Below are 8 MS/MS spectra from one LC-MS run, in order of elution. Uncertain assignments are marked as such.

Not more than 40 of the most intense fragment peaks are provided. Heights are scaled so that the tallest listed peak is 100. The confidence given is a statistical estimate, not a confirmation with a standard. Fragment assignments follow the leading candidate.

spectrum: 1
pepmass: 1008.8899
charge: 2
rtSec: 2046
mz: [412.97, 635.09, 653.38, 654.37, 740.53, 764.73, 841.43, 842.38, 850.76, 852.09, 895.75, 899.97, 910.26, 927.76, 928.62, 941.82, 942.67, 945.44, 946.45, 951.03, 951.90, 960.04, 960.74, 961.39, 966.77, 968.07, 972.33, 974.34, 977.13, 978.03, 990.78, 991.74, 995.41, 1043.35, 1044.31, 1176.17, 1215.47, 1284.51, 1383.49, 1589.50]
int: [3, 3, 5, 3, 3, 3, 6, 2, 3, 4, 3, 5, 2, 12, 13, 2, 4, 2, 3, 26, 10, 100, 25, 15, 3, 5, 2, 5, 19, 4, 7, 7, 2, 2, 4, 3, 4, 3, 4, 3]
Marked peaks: y6 653.38; y7 +S 740.53; y8 +T 841.43; y12 1215.47; y17^2 899.97; b6 635.09; b9 +S(ph)GD 974.34; b11 +SD 1176.17; b15 1589.50; y13-98 1284.51; y15-98^2 764.73; y17-98^2 850.76; prec-98^2 960.04; y6 isotope 654.37; y8 isotope 842.38
Assignment: AM(ox)GDEDS(ph)GDSDTSPKPSPK (0.95)
Calculated monoisotopic mass: 2015.7667 Da; Share of listed intensity explained: 45%; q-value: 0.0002

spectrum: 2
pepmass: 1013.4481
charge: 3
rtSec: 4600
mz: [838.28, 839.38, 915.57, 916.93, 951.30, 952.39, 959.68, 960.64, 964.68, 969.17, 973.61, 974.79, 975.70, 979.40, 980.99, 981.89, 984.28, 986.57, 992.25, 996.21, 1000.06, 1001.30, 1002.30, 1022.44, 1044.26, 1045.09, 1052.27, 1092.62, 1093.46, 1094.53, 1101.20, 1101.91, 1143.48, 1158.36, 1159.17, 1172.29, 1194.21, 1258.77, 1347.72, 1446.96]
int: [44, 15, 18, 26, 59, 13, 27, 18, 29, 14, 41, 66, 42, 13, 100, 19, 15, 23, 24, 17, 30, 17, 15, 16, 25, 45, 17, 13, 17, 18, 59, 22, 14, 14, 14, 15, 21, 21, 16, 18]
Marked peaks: y7 838.28; y8 +L 951.30; y9 +A 1022.44; y10 +A 1093.46; y18^2 969.17; y25^2 1347.72; b18^2 973.61; b20^2 +AA 1044.26; b21^2 +L 1101.20; b22^2 +D 1158.36; b23^2 +A 1194.21; b24^2 +E 1258.77; b19-18^2 1000.06; b11-17 or y22^2 1172.29; prec-98^3 980.99; y7 isotope 839.38; y8 isotope 952.39
Assignment: KSEPSS(ph)PDHGSSAIEQDLAALDAEM(ox)TQK (0.55); KSEPS(ph)SPDHGSSAIEQDLAALDAEM(ox)TQK (0.15); KS(ph)EPSSPDHGSSAIEQDLAALDAEM(ox)TQK (0.15); other (0.15)

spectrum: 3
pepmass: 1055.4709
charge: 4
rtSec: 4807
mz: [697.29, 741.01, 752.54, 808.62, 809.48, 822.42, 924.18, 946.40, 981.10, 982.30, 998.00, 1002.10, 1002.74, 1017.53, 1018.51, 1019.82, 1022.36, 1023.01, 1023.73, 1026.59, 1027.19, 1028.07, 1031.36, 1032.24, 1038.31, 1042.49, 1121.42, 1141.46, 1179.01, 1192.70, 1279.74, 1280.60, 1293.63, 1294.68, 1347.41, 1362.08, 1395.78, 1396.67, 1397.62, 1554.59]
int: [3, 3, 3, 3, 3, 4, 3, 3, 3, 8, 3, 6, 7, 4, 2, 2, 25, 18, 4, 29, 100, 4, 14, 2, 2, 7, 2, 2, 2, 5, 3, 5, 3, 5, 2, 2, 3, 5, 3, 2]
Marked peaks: y13^2 741.01; y14^2 +Y 822.42; y20^2 1121.42; y23^2 +TEN 1293.63; b20-98^2 1017.53; prec-98^4 1031.36
Assignment: QS(ph)PDHPTLGASVLHITENGPTEVDYS(ph)PSDIQDSSLSHK (0.10); QS(ph)PDHPTLGASVLHITENGPTEVDYSPSDIQDSSLS(ph)HK (0.10); QS(ph)PDHPTLGASVLHITENGPTEVDYSPSDIQDSS(ph)LSHK (0.10); QS(ph)PDHPTLGASVLHITENGPTEVDYSPSDIQDS(ph)SLSHK (0.05); other (0.65)

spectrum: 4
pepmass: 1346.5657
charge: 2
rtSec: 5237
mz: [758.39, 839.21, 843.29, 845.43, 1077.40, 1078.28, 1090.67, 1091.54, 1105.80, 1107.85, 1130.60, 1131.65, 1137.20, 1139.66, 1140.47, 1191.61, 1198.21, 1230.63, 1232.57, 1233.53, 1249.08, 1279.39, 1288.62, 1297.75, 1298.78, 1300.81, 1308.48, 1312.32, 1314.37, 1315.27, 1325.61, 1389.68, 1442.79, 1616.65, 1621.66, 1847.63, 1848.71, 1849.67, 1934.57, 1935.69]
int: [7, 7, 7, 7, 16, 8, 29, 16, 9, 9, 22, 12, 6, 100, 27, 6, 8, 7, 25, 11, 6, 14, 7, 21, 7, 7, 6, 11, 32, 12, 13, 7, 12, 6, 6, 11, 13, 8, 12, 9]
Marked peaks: y7 843.29; y9 +SF 1077.40; y14 1621.66; y16 +PE 1847.63; y17 +S 1934.57; y20^2 +PM(ox)V 1139.66; y21^2 +W 1232.57; b6 758.39; b7 +S 845.43; y20-18^2 1130.60; y20-98^2 or y19^2 1090.67; prec-98^2 1297.75; y9 isotope 1078.28; y16 isotope 1848.71
Assignment: DLWPM(ox)VSPEDTQSLSFSEES(ph)PSK (0.60); DLWPM(ox)VSPEDTQSLSFSEESPS(ph)K (0.15); DLWPM(ox)VSPEDTQSLSFS(ph)EESPSK (0.10); other (0.15)

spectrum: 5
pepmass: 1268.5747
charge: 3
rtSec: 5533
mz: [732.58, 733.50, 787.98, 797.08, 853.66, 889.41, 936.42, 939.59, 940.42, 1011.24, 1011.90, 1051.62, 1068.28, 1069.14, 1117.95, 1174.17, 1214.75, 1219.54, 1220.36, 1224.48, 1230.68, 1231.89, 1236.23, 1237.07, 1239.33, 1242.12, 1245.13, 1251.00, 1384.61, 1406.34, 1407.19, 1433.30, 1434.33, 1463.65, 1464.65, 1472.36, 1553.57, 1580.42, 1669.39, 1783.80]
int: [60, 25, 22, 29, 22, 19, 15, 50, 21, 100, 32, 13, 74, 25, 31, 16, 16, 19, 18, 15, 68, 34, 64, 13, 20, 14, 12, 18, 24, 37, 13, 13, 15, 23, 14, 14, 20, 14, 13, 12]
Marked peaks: y8 936.42; y9 +D 1051.62; y13 1463.65; y13^2 732.58; y14^2 +E 797.08; y15^2 +L 853.66; y16^2 +A 889.41; y18^2 +PF 1011.24; y19^2 +N 1068.28; y20^2 +V 1117.95; y21^2 +I 1174.17; y26^2 1472.36; b15 1783.80; b21^2 1219.54; b13-17 1553.57; prec-98^3 1236.23; y13 isotope 1464.65
Assignment: ELEQM(ox)DVSS(ph)EVNIVNPFALEPTTLDNEDSDTKK (0.50); ELEQM(ox)DVS(ph)SEVNIVNPFALEPTTLDNEDSDTKK (0.40)

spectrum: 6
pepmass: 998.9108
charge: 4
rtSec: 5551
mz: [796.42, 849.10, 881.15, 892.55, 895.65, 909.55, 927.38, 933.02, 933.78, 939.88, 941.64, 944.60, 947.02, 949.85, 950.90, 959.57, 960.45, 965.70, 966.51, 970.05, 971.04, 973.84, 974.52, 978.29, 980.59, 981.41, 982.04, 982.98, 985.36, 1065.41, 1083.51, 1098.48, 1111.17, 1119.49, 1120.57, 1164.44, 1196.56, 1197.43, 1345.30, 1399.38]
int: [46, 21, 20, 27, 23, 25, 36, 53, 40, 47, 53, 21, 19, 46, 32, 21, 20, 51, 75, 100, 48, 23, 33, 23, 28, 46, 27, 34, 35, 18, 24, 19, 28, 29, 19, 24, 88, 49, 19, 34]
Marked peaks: y8 796.42; y9 +L 909.55; y11 +PL 1119.49; y25^2 1399.38; b10 1083.51; b11 +I 1196.56; b10-18 1065.41; b11-98 1098.48; y9-17 or b16^2 892.55; prec-98^4 974.52; y11 isotope 1120.57; b11 isotope 1197.43
Assignment: LPQSGS(ph)QSSMIPS(ph)PPEDDEEEDNDEPLLSGFGDVSK (0.20); LPQSGSQS(ph)SMIPS(ph)PPEDDEEEDNDEPLLSGFGDVSK (0.15); LPQS(ph)GSQSSMIPS(ph)PPEDDEEEDNDEPLLSGFGDVSK (0.15); other (0.50)

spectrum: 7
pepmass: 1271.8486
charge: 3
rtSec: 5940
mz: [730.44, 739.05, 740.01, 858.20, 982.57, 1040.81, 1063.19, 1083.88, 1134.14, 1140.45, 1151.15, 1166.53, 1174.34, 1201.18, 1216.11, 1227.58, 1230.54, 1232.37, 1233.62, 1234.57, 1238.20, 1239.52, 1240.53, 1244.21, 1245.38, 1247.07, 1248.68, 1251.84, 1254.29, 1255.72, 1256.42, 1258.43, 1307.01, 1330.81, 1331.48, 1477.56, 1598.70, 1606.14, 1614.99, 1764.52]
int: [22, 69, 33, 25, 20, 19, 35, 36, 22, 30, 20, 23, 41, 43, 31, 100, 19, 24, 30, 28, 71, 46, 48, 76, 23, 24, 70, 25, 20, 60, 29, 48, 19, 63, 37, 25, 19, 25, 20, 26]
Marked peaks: y13^2 739.05; b30^2 1614.99; y9-98 982.57; y23-98^2 1227.58; b30-18^2 or b30-17^2 1606.14; prec-98^3 1239.52
Assignment: AEEEEC(cam)ENDGVGGS(ph)LLC(cam)SYGTPPDSPGNLLS(ph)FPR (0.25); AEEEEC(cam)ENDGVGGSLLC(cam)SYGT(ph)PPDSPGNLLS(ph)FPR (0.10); AEEEEC(cam)ENDGVGGSLLC(cam)S(ph)YGTPPDSPGNLLS(ph)FPR (0.05); AEEEEC(cam)ENDGVGGSLLC(cam)SYGT(ph)PPDS(ph)PGNLLSFPR (0.05); other (0.55)

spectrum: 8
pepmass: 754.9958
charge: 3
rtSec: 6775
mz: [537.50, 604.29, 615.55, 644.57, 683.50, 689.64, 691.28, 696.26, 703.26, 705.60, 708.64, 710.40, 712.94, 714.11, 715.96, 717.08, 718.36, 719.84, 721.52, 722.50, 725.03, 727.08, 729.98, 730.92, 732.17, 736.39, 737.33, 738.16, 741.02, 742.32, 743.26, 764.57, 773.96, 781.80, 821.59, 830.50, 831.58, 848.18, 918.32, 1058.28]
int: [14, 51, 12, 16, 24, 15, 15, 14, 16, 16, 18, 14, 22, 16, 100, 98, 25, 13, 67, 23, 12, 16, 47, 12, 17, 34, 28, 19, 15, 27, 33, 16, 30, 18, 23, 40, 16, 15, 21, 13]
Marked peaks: y6 604.29; y8 +IL 830.50; y10^2 +QD 537.50; y12^2 +TL 644.57; b7 848.18; b13^2 773.96; b13-98^2 725.03; y8 isotope 831.58
Assignment: SSS(ph)S(ph)PELQTLQDILGDLGDK (0.25); SS(ph)SS(ph)PELQTLQDILGDLGDK (0.25); S(ph)SSS(ph)PELQTLQDILGDLGDK (0.20); SS(ph)S(ph)SPELQTLQDILGDLGDK (0.05); other (0.25)

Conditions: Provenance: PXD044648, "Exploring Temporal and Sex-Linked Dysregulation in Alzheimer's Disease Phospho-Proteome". organism=Mus musculus. The peptides result from digestion with trypsin. These are CID spectra acquired on LTQ Orbitrap Elite. Fragments were measured at unit resolution, so match them within 0.5 m/z.